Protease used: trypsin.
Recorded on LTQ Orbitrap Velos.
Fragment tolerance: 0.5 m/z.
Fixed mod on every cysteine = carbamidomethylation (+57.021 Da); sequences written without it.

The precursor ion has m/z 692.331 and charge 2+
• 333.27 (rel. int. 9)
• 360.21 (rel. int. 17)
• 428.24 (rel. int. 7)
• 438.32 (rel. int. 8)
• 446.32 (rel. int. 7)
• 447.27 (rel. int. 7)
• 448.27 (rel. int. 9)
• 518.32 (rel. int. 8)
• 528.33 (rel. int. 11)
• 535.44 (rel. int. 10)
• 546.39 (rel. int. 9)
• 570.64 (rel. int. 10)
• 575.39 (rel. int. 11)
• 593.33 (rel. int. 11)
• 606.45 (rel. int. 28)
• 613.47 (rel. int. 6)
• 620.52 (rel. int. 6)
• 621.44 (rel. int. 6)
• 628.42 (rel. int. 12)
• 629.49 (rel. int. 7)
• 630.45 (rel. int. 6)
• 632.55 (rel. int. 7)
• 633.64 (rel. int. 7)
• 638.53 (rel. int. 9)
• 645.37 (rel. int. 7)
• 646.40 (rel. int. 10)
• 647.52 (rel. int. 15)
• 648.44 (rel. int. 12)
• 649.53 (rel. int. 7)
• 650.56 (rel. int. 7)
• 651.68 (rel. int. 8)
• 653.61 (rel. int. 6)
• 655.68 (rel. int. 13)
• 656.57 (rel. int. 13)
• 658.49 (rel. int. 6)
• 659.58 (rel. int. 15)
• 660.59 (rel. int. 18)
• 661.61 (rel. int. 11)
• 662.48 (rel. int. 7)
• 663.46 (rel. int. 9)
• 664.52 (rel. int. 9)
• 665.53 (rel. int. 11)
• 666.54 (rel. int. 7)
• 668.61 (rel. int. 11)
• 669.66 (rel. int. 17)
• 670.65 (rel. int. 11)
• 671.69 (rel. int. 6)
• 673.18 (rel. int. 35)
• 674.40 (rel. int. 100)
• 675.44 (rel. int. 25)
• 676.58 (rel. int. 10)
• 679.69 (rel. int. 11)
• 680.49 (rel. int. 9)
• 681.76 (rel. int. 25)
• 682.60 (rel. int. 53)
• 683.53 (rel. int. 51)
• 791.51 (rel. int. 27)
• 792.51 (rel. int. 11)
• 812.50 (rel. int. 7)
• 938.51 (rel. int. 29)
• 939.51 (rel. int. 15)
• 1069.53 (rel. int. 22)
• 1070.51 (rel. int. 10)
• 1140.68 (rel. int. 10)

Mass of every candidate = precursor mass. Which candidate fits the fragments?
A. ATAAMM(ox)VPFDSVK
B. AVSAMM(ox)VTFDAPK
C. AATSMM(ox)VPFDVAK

Pick A, ATAAMM(ox)VPFDSVK.

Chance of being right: 0.99
Peaks accounted for: y3 = 333.27 | b5-H2O = 428.24 | b5 = 446.32 | y4 = 448.27 | y9^2 = 535.44 | b6-H2O = 575.39 | b6 = 593.33 | y11^2 = 606.45 | b7-H2O = 674.40 | b7-H2O 13C = 675.44 | y7 = 791.51 | y7 13C = 792.51 | y8 = 938.51 | y8 13C = 939.51 | y9 = 1069.53 | y9 13C = 1070.51 | y10 = 1140.68